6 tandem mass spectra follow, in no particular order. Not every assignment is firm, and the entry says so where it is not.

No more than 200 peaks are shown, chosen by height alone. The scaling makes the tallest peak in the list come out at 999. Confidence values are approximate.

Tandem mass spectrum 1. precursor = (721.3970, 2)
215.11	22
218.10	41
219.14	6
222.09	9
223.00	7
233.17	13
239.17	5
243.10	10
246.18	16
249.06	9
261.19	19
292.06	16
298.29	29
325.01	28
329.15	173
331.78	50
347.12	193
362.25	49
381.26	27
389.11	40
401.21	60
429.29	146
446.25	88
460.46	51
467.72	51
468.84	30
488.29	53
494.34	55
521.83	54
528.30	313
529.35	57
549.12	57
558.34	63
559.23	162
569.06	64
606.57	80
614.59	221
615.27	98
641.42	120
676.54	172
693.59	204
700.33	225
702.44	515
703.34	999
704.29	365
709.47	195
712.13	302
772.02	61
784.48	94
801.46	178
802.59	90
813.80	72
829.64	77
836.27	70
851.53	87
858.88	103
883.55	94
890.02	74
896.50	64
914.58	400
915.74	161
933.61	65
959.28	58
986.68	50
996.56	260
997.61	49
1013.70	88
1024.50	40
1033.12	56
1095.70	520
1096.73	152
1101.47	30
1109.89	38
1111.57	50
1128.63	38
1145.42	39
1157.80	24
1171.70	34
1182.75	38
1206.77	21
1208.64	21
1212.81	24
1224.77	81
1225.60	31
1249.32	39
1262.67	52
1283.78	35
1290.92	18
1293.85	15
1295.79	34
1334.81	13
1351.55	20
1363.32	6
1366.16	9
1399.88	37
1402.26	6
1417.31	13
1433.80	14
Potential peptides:
  (fo)-TADLVINGALVEAK: 0.90
Elemental formula: C63H108N16O22
Intensity explained: 42%
Fragment ions: 1095.70 is b11, 914.58 is y9, 528.30 is b5, 712.13 is precursor-H2O^2+, 996.56 is b10, 347.12 is y3, 801.46 is y8, 329.15 is y3-H2O, 559.23 is y5, 915.74 is y9 isotope, 1096.73 is b11 isotope, 429.29 is b4 or y4-NH3, 641.42 is b6, 784.48 is y8-NH3 or a8, 883.55 is b9, 802.59 is y8 isotope, 1013.70 is y10, 446.25 is y4, 1224.77 is b12 or y12-NH3, 896.50 is y9-H2O, 401.21 is a4, 529.35 is b5 isotope, 997.61 is b10 isotope, 218.10 is y2, 1206.77 is b12-H2O

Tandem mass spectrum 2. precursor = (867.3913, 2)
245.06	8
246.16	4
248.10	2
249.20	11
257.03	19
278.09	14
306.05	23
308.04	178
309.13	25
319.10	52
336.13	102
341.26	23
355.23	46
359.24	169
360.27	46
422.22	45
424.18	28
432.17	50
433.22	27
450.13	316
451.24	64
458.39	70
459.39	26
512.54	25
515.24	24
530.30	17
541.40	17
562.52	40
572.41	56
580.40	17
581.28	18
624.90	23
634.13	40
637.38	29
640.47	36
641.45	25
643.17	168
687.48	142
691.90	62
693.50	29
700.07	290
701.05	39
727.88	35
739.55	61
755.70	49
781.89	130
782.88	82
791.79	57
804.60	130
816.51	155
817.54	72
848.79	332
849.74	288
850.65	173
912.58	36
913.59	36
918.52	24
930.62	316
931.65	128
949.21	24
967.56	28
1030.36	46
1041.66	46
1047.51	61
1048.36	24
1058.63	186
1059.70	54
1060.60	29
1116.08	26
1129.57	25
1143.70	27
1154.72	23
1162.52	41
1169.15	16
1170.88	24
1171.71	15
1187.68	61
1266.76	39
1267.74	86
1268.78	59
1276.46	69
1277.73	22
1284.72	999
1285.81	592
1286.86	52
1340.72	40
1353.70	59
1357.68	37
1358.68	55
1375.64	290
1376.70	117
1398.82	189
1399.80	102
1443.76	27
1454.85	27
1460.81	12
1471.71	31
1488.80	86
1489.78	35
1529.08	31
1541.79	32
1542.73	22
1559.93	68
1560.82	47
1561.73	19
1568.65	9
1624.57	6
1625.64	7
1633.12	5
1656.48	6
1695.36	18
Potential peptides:
  (cam)-DYNPEQNEDNVLAR: 0.65
  D(cam)YNPEQNEDNVLAR: 0.25
These differ only in where the modification sits.
Fragment ions for the leading candidate: 1284.72 is y11, 1285.81 is y11 isotope, 450.13 is b3, 930.62 is y8, 700.07 is y12^2+, 1375.64 is b11, 1398.82 is y12, 1058.63 is y9, 308.04 is a2, 359.24 is y3, 643.17 is y11^2+, 816.51 is y7, 687.48 is y6, 804.60 is b6, 931.65 is y8 isotope, 1376.70 is b11 isotope, 1399.80 is y12 isotope, 336.13 is b2, 1488.80 is b12, 1267.74 is y11-NH3, 817.54 is y7 isotope, 458.39 is y4, 1276.46 is b10, 1559.93 is b13, 451.24 is b3 isotope, 1047.51 is b8, 1187.68 is y10, 1268.78 is y11-NH3 isotope, 572.41 is y5, 1358.68 is b11-NH3, 1059.70 is y9 isotope, 432.17 is b3-H2O, 1560.82 is b13 isotope, 1030.36 is b8-NH3, 360.27 is y3 isotope, 1041.66 is y9-NH3, 422.22 is a3, 1162.52 is b9, 1266.76 is y11-H2O, 1357.68 is b11-H2O, 912.58 is y8-H2O, 1489.78 is b12 isotope, 1541.79 is b13-H2O, 1471.71 is b12-NH3, 459.39 is y4 isotope, 1048.36 is b8 isotope, 918.52 is b7, 341.26 is y3-H2O, 530.30 is b4-NH3

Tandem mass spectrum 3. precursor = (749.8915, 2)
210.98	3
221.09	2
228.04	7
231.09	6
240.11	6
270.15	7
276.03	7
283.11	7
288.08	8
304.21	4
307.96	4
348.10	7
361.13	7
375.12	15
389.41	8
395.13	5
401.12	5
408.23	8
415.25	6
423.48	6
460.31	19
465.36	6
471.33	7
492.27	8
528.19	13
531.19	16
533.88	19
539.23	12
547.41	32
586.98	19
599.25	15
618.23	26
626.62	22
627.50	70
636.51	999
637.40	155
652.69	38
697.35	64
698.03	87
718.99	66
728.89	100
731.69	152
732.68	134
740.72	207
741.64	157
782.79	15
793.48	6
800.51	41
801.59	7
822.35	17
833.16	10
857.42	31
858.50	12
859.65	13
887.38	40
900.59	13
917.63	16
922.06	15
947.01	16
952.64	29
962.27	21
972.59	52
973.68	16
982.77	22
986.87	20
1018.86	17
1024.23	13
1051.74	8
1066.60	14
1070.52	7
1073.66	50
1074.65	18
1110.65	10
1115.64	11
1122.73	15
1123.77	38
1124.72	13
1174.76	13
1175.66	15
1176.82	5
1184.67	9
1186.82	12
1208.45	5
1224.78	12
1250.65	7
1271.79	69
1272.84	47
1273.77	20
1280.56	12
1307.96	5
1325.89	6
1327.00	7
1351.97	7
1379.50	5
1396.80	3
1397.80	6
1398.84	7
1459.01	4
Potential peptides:
  INPTTS(fo)GPGVSALEK: 0.85
Elemental formula: C64H107N17O24
Intensity explained: 48%
Fragment ions: 636.51 is y13^2+, 740.72 is precursor-H2O^2+, 627.50 is y13-H2O^2+, 1271.79 is y13, 972.59 is y10, 1073.66 is y11, 1272.84 is y13 isotope, 800.51 is y8, 547.41 is y5, 857.42 is y9, 952.64 is b10, 1074.65 is y11 isotope, 973.68 is y10 isotope, 858.50 is y9 isotope, 801.59 is y8 isotope

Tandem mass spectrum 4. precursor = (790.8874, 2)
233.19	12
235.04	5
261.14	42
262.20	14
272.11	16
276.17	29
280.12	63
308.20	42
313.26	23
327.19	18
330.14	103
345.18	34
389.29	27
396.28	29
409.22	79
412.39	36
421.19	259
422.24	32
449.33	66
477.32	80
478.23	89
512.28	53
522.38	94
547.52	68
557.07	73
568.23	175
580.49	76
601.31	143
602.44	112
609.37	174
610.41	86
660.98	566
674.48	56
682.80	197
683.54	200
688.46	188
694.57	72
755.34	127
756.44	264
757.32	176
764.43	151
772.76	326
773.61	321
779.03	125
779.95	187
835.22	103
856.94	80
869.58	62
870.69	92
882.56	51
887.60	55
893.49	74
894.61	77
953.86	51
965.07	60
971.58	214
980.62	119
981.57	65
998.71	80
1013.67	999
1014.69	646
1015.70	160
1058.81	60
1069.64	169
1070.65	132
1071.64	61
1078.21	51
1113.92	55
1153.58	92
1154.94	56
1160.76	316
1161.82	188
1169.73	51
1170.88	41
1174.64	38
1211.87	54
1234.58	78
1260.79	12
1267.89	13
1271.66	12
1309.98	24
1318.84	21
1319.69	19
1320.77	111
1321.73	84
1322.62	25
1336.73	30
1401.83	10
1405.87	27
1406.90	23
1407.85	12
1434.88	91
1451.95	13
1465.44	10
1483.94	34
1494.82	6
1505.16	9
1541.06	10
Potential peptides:
  LFC(cam)FPDLSPS(fo)LEK: 0.85
Elemental formula: C73H109N15O22S
Intensity explained: 42%
Fragment ions: 1013.67 is y9, 1014.69 is y9 isotope, 660.98 is y11^2+, 1160.76 is y10, 421.19 is b3, 1161.82 is y10 isotope, 688.46 is y6, 568.23 is b4, 601.31 is y5, 980.62 is b8, 1320.77 is y11, 1434.88 is b12, 1321.73 is y11 isotope, 893.49 is b7, 981.57 is b8 isotope, 261.14 is b2, 1174.64 is b10-H2O, 422.24 is b3 isotope, 276.17 is y2, 389.29 is y3, 233.19 is a2

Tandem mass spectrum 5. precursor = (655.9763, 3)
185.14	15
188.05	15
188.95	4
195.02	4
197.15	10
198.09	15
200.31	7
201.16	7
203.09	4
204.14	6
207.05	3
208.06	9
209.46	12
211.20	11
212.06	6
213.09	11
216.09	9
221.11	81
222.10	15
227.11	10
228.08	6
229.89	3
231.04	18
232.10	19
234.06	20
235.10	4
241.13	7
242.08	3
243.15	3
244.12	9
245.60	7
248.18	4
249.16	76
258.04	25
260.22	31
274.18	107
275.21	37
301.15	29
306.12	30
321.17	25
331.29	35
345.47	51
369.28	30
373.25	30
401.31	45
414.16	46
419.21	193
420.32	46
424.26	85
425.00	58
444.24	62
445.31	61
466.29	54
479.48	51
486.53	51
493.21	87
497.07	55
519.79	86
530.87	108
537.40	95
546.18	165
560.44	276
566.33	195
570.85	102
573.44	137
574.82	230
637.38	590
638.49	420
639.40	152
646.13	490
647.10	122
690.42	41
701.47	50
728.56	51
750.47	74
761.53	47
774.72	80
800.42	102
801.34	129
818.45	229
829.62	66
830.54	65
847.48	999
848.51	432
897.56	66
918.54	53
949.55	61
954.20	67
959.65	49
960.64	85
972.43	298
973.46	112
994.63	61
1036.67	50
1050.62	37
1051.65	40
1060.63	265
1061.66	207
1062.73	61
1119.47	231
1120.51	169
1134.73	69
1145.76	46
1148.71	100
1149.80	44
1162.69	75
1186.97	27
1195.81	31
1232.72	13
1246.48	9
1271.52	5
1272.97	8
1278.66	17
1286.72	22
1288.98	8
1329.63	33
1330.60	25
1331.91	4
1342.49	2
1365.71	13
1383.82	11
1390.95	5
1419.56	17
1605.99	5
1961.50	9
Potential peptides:
  (cam)-SSGGM(ox)GGPGGPGFPLAFGQSK: 0.65
Fragment ions: 847.48 is y8, 637.38 is y6, 848.51 is y8 isotope, 972.43 is b12, 560.44 is b13^2+, 1119.47 is b13, 574.82 is y11^2+, 818.45 is b10, 566.33 is y5, 419.21 is y4, 1120.51 is b13 isotope, 973.46 is b12 isotope, 800.42 is b10-H2O, 1148.71 is y11, 493.21 is b5, 424.26 is y8^2+, 774.72 is b17^2+, 750.47 is y7, 994.63 is y9, 728.56 is y16-H2O^2+, 420.32 is y4 isotope, 1149.80 is y11 isotope, 1051.65 is y10, 1329.63 is b15, 1330.60 is b15 isotope

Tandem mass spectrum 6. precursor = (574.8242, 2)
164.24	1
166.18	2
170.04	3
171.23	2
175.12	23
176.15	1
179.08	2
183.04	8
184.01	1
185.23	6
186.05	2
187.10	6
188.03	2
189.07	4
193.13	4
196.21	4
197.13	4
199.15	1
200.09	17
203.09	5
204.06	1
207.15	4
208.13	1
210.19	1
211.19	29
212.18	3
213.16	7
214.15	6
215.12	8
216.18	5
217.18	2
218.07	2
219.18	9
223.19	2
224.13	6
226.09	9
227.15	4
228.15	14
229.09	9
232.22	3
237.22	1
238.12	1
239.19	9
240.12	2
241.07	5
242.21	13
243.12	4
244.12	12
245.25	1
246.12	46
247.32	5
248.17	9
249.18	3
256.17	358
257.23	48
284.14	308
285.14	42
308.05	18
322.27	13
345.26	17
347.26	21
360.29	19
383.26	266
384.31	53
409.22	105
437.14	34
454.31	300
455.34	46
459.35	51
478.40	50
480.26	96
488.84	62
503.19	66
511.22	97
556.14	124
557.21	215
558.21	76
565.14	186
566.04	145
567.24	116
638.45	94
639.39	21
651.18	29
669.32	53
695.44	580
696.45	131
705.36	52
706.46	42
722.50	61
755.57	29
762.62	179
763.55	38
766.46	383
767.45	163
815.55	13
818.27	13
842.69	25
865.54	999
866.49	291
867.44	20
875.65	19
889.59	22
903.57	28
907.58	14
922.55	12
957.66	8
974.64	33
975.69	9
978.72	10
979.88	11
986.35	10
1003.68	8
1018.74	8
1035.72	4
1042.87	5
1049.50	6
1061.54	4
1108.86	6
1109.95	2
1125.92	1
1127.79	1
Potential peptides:
  (cam)-LIVAGASAYAR: 0.65
Fragment ions: 865.54 is y9, 695.44 is y7, 766.46 is y8, 256.17 is a2, 284.14 is b2, 454.31 is b4, 866.49 is y9 isotope, 383.26 is b3, 767.45 is y8 isotope, 696.45 is y7 isotope, 409.22 is y3, 511.22 is b5, 480.26 is y4, 638.45 is y6, 722.50 is b8-H2O, 669.32 is b7, 384.31 is b3 isotope, 246.12 is y2, 455.34 is b4 isotope, 974.64 is b10, 903.57 is b9, 175.12 is y1, 639.39 is y6 isotope, 975.69 is b10 isotope

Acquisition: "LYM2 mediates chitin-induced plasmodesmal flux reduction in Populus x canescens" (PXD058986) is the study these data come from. Taxonomy: Populus tremula x Populus alba. Protease: trypsin. Measured on LTQ Orbitrap Velos. Fragment tolerance: 0.5 m/z.